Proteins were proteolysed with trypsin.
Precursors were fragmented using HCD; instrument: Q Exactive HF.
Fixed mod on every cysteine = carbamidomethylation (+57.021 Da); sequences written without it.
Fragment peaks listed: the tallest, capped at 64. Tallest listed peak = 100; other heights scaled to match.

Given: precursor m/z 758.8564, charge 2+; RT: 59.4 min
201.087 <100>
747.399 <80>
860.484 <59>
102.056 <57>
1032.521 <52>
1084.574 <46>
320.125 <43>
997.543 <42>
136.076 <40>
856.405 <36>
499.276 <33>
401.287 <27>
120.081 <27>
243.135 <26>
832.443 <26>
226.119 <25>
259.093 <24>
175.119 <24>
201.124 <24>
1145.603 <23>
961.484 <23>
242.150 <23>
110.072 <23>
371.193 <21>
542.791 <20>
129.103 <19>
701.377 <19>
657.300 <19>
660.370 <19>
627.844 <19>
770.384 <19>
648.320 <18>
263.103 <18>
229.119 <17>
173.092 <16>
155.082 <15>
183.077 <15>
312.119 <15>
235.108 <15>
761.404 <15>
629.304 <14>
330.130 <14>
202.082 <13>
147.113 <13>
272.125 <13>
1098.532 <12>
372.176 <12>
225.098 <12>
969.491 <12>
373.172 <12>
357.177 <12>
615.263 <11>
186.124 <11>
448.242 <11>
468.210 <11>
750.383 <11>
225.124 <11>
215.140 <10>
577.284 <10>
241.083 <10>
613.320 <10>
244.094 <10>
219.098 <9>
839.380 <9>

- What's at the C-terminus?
  A, alanine.

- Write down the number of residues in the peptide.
  Residue count: 13.

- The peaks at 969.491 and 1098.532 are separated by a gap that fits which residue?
  The peaks are 129.041 apart, matching glutamate (E) with residue mass 129.043.

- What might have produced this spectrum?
    LQELENELEEAEA	99%

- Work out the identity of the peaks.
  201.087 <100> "y2-H2O"
747.399 <80> "?"
860.484 <59> "?"
102.056 <57> "imm. E"
1032.521 <52> "?"
1084.574 <46> "?"
320.125 <43> "?"
997.543 <42> "?"
136.076 <40> "?"
856.405 <36> "b7"
499.276 <33> "?"
401.287 <27> "?"
120.081 <27> "?"
243.135 <26> "?"
832.443 <26> "?"
226.119 <25> "?"
259.093 <24> "?"
175.119 <24> "?"
201.124 <24> "?"
1145.603 <23> "?"
961.484 <23> "?"
242.150 <23> "b2"
110.072 <23> "?"
371.193 <21> "b3"
542.791 <20> "?"
129.103 <19> "?"
701.377 <19> "?"
657.300 <19> "?"
660.370 <19> "?"
627.844 <19> "?"
770.384 <19> "?"
648.320 <18> "?"
263.103 <18> "?"
229.119 <17> "?"
173.092 <16> "?"
155.082 <15> "?"
183.077 <15> "?"
312.119 <15> "?"
235.108 <15> "?"
761.404 <15> "?"
629.304 <14> "?"
330.130 <14> "?"
202.082 <13> "?"
147.113 <13> "?"
272.125 <13> "y3-H2O"
1098.532 <12> "b9"
372.176 <12> "?"
225.098 <12> "?"
969.491 <12> "b8"
373.172 <12> "?"
357.177 <12> "?"
615.263 <11> "?"
186.124 <11> "?"
448.242 <11> "?"
468.210 <11> "?"
750.383 <11> "?"
225.124 <11> "b2-NH3"
215.140 <10> "?"
577.284 <10> "?"
241.083 <10> "?"
613.320 <10> "b5"
244.094 <10> "?"
219.098 <9> "y2"
839.380 <9> "b7-NH3"

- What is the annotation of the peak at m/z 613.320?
  The identity of the m/z 613.320 peak is b5: the first 5 residues (LQELE), charge 1+.

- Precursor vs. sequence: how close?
  m/z calculated: 758.8543. Resulting error: +2.8 ppm.

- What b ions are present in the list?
  b2, b3, b5, b7, b8 and b9.